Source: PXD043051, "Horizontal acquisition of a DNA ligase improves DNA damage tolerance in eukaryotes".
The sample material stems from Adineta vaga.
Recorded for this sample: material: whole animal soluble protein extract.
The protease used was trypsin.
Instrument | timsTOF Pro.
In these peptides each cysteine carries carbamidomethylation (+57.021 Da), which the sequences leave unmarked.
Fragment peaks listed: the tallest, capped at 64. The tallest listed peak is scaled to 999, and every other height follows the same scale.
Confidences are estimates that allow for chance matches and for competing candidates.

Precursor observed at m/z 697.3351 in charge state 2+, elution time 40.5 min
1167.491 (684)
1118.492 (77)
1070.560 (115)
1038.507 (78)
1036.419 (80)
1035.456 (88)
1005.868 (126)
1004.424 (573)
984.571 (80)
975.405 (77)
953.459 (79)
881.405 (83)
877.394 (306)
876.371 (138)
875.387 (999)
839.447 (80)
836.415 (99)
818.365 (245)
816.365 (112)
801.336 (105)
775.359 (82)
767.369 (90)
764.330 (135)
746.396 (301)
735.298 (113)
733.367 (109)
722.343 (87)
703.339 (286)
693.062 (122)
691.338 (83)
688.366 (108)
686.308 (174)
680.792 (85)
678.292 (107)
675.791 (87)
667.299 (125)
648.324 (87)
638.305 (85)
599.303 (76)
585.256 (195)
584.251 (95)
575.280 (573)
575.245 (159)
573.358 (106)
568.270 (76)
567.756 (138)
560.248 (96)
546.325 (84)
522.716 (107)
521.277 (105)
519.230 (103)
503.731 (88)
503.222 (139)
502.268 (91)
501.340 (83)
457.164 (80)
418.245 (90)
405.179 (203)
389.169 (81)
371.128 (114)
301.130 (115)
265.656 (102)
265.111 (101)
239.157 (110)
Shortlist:
- LLYEGDQGIDDR - 0.99
Mods: none
Formula: C59H92N16O23
Calculated monoisotopic mass: 1392.6521 Da
Intensity explained: 41%
Cleavages seen: 6 of 11
Peaks accounted for:
875.387,y8+
1167.491,y10+
575.280,y5+
1004.424,y9+
703.339,y6+
818.365,y7+
686.308,y6-NH3+
575.245,y10-H2O++
801.336,y7-NH3+
584.251,y10++
691.338,b6+